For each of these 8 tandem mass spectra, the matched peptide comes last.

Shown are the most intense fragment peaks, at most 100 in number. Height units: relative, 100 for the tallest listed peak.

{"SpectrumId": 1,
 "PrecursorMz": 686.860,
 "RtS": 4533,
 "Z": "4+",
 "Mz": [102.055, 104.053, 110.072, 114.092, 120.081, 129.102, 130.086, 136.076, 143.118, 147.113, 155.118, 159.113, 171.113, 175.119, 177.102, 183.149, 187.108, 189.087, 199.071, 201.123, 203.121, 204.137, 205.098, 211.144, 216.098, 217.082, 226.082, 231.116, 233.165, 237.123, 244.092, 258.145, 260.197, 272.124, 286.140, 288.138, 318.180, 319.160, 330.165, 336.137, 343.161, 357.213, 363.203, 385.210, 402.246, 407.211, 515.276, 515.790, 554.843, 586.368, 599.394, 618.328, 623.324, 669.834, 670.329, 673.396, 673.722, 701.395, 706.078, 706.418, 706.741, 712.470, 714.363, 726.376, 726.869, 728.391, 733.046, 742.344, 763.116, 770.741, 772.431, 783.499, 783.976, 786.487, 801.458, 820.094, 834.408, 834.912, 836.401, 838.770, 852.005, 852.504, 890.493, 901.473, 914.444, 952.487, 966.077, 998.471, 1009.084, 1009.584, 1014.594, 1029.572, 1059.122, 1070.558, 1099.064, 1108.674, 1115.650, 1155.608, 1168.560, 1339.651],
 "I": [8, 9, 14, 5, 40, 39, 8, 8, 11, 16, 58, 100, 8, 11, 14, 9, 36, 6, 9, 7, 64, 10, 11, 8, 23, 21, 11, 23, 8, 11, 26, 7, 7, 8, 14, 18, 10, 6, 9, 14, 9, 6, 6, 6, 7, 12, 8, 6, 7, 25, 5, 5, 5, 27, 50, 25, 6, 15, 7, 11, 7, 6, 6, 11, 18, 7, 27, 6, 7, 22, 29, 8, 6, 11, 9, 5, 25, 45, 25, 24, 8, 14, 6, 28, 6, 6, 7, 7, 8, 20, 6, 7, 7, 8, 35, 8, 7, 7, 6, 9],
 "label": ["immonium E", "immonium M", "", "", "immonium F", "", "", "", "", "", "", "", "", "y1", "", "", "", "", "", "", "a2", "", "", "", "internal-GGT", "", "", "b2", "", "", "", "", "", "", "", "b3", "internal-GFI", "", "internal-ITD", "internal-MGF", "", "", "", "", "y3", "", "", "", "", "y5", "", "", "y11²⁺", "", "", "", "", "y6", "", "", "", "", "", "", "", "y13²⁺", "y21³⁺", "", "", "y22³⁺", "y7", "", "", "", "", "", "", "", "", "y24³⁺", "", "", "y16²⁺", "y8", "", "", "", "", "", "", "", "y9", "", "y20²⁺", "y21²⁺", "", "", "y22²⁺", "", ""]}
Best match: VMGFIGGTSDRPAPITDKEADAILNR
Confidence in the match: 0.99
Close rivals: none
Elemental formula: C118H194N34O39S | Backbone bonds with an ion: 15 of 25 | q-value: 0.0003 | Precursor neutral mass: 2743.411 Da

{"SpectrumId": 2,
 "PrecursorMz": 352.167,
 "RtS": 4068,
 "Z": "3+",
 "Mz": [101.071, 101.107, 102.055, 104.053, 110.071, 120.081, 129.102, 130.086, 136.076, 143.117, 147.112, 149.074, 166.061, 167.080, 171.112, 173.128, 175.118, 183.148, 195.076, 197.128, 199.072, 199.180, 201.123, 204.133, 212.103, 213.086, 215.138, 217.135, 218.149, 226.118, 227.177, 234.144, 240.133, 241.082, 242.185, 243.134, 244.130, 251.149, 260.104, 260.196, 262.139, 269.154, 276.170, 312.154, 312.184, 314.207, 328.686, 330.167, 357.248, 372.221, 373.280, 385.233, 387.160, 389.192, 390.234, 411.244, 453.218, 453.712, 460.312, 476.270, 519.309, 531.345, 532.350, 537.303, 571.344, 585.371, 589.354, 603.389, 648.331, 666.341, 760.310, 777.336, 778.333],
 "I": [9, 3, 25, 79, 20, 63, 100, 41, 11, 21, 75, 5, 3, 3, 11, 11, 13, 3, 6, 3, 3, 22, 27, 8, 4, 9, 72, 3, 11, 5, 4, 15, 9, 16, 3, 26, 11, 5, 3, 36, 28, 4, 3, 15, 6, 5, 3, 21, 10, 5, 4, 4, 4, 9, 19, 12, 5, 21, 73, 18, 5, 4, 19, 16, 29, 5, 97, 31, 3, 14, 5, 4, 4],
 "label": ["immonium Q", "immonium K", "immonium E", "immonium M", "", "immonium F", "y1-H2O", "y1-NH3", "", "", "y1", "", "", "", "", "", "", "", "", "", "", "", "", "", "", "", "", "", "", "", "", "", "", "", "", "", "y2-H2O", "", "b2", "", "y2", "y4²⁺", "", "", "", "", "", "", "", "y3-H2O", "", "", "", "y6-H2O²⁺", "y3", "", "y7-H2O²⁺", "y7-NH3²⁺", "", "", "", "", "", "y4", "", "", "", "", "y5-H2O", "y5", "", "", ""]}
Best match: MQEEFKDK
Confidence in the match: 0.99
Close rivals: none
Elemental formula: C45H71N11O16S | Backbone bonds with an ion: 6 of 7 | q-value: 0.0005 | Precursor neutral mass: 1053.479 Da

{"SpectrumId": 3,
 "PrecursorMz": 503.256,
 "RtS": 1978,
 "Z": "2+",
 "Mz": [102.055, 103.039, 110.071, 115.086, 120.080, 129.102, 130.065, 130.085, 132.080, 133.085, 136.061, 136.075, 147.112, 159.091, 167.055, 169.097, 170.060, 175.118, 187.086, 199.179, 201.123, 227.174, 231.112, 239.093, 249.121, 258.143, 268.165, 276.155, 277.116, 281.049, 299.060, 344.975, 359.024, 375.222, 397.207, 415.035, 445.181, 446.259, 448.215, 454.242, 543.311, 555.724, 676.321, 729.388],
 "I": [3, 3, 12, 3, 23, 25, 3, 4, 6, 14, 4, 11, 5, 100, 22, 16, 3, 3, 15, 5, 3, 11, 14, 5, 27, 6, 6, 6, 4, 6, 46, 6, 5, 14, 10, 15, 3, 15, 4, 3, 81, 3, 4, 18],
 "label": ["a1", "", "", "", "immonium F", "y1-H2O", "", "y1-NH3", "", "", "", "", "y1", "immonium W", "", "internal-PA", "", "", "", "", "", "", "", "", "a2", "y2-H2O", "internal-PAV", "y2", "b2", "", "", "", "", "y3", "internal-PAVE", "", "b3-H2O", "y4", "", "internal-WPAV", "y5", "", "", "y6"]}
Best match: EFWPAVEK
Confidence in the match: 0.99
Close rivals: none
Elemental formula: C49H68N10O13 | Backbone bonds with an ion: 6 of 7 | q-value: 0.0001 | Precursor neutral mass: 1004.497 Da

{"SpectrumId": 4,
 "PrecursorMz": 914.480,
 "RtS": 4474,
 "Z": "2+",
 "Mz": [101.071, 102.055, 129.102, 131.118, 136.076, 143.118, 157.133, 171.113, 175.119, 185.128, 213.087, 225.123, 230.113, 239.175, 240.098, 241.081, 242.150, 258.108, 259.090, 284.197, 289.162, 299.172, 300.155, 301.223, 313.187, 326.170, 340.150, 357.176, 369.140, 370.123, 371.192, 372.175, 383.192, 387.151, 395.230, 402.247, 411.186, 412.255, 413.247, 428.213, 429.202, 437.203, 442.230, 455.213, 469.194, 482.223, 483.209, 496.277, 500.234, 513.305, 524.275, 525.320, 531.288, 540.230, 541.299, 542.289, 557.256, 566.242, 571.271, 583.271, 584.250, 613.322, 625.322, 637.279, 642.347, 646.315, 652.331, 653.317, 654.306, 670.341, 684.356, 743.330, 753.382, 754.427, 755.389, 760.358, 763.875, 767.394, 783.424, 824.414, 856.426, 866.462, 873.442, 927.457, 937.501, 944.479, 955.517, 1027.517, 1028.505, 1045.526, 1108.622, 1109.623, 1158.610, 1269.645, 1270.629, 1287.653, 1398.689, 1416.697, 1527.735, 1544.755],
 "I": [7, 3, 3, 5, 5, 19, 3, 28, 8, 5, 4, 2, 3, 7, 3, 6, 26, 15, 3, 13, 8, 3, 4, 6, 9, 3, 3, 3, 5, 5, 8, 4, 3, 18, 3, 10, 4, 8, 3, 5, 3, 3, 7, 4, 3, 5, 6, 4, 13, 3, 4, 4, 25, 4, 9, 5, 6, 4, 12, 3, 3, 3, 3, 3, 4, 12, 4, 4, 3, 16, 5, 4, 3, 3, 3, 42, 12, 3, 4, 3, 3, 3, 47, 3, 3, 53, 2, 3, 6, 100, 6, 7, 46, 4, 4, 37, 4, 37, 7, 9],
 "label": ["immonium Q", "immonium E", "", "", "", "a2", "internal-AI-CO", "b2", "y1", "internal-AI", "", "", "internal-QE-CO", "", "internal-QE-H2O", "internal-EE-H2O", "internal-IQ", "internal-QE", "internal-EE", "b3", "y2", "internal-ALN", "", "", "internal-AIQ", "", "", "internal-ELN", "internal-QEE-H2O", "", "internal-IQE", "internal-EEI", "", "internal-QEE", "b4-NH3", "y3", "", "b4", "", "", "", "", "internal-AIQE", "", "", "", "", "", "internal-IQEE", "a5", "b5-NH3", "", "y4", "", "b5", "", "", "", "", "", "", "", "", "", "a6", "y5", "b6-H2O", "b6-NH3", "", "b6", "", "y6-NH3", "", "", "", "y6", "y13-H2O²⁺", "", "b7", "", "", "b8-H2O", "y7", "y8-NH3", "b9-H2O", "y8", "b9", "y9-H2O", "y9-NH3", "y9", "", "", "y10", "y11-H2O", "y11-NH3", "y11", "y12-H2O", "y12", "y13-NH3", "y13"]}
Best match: VAIQEEITALNDELNR
Confidence in the match: 0.99
Close rivals: none
Elemental formula: C77H130N22O29 | Backbone bonds with an ion: 14 of 15 | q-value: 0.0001 | Precursor neutral mass: 1826.945 Da

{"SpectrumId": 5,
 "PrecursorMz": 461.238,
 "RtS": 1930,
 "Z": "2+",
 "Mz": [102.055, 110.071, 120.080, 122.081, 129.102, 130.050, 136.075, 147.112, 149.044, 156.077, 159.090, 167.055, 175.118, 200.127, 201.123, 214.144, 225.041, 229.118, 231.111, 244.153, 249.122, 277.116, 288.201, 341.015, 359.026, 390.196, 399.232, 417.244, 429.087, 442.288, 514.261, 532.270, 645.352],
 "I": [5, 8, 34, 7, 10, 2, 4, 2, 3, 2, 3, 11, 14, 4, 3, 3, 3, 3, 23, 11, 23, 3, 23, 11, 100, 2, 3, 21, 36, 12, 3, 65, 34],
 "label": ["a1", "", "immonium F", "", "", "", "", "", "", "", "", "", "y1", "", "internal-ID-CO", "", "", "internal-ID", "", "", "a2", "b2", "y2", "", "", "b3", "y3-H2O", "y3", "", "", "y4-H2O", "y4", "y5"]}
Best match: EFIDELR
Confidence in the match: 0.99
Close rivals: none
Elemental formula: C41H64N10O14 | Backbone bonds with an ion: 5 of 6 | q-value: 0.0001 | Precursor neutral mass: 920.461 Da

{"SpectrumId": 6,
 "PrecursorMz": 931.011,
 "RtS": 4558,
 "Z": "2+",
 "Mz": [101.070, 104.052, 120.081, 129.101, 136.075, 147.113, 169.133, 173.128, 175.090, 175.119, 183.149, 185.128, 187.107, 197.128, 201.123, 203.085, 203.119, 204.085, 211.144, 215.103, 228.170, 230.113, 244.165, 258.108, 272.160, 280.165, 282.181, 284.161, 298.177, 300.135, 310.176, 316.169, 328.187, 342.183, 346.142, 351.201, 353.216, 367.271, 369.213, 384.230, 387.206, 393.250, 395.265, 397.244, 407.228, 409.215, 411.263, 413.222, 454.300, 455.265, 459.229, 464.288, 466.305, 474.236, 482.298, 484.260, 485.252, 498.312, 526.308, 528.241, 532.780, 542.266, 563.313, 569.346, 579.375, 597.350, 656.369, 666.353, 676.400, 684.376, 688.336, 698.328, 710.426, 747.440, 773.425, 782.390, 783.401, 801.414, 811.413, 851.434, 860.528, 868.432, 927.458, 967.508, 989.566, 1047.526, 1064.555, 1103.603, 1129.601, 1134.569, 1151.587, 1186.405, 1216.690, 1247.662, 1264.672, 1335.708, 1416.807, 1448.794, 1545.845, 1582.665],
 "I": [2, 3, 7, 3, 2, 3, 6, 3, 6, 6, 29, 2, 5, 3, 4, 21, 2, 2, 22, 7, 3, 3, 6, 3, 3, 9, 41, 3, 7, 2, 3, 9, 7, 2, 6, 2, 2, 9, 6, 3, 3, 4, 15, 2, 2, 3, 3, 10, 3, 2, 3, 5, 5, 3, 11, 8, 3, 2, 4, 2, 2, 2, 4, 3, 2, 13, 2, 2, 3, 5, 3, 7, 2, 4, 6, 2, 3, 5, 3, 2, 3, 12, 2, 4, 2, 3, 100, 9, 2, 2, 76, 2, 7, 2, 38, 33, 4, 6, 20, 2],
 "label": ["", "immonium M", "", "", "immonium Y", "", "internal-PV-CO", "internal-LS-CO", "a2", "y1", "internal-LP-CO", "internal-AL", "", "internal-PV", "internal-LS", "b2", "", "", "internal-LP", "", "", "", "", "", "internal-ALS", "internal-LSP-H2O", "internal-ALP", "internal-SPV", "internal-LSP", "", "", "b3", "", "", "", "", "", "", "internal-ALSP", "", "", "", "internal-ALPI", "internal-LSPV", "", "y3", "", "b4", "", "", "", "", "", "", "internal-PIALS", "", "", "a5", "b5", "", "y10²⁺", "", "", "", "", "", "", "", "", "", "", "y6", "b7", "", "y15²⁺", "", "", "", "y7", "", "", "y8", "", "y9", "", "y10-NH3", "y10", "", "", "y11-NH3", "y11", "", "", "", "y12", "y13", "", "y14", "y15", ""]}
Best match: MALPIALSPVGLTGMYAR
Confidence in the match: 0.99
Close rivals: none
Elemental formula: C84H141N21O22S2 | Backbone bonds with an ion: 13 of 17 | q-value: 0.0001 | Precursor neutral mass: 1860.007 Da

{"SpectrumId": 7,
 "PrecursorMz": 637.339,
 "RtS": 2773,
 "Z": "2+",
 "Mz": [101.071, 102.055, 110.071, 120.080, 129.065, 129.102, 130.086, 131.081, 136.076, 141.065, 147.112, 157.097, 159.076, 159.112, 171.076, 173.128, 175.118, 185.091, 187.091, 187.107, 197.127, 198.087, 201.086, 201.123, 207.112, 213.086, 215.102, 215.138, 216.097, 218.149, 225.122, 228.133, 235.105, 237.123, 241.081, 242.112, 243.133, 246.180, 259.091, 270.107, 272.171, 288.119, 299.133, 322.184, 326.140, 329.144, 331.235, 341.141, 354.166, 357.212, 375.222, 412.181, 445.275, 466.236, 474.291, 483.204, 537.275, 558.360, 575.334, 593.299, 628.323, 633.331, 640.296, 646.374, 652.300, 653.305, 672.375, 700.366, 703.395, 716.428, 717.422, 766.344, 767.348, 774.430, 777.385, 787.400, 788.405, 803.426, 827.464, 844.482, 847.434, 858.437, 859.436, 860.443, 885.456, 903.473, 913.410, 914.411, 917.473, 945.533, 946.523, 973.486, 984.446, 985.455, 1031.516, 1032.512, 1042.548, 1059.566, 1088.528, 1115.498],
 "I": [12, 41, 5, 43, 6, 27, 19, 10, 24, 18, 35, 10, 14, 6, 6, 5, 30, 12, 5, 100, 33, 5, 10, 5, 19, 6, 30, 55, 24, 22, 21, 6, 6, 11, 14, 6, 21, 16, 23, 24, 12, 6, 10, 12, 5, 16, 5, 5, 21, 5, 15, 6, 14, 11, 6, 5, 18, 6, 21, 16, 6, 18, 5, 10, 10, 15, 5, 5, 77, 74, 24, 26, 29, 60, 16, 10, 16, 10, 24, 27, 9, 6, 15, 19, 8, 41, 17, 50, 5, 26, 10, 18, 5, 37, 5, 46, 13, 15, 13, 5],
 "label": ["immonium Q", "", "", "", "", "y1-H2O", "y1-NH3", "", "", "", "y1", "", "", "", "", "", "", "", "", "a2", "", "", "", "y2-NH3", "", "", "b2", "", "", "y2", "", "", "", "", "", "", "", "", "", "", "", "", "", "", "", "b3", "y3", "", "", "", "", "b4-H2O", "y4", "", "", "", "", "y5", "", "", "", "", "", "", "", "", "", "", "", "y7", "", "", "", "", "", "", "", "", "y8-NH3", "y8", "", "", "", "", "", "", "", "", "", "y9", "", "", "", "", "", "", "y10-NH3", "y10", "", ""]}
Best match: DVNTQGTLNLAK
Confidence in the match: 0.99
Close rivals: none
Elemental formula: C53H92N16O20 | Backbone bonds with an ion: 9 of 11 | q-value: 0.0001 | Precursor neutral mass: 1272.663 Da

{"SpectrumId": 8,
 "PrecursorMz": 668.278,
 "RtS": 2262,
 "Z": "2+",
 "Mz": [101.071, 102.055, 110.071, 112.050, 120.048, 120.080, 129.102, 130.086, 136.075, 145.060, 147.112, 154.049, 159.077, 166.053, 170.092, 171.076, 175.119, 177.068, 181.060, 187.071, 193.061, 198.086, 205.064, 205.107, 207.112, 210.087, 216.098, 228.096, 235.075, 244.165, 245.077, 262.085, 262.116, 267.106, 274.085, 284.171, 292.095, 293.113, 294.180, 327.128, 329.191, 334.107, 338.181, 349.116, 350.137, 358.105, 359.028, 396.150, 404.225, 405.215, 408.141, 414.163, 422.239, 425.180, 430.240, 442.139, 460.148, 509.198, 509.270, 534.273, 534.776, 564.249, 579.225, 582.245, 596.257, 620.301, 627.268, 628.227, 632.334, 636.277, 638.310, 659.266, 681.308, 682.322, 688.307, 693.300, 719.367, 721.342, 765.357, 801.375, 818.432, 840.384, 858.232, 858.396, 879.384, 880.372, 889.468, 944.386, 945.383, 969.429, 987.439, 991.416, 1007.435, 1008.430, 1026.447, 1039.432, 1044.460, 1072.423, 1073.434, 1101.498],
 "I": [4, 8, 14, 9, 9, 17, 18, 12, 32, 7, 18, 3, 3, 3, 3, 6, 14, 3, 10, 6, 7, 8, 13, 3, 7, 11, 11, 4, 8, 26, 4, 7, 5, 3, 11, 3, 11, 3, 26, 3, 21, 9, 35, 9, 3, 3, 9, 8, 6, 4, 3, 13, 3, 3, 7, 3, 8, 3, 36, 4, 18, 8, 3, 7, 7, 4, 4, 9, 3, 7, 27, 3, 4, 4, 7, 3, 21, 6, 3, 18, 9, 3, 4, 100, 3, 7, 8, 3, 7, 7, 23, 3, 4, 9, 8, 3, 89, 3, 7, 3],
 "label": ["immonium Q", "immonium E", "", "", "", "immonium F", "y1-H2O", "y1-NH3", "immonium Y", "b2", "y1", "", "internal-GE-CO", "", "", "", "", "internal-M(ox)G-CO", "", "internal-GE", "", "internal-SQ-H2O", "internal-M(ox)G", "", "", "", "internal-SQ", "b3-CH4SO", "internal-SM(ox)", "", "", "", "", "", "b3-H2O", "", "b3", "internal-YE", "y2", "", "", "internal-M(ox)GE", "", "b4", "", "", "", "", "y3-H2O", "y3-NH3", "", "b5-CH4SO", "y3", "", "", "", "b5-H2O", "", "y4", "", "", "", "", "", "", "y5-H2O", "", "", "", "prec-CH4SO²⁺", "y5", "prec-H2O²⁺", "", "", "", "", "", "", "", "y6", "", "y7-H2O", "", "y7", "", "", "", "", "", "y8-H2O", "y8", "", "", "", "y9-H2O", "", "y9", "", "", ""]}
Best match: GSM(ox)GEGYESQFK
Confidence in the match: 0.99
Close rivals: none
Elemental formula: C56H82N14O22S | Backbone bonds with an ion: 10 of 11 | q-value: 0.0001 | Precursor neutral mass: 1334.541 Da

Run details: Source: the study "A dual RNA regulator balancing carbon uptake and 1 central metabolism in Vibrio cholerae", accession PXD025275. The sample was obtained from Vibrio cholerae O1 biovar El Tor str. N16961. The sample: material: cell lysate immunoprecipitate; genotype: wild type with empty vector control; treatment: anti-FLAG pull-down; medium: LB; time: mid-log phase. The protease used was trypsin. The measurements used Q Exactive Plus as the mass spectrometer and HCD for fragmentation.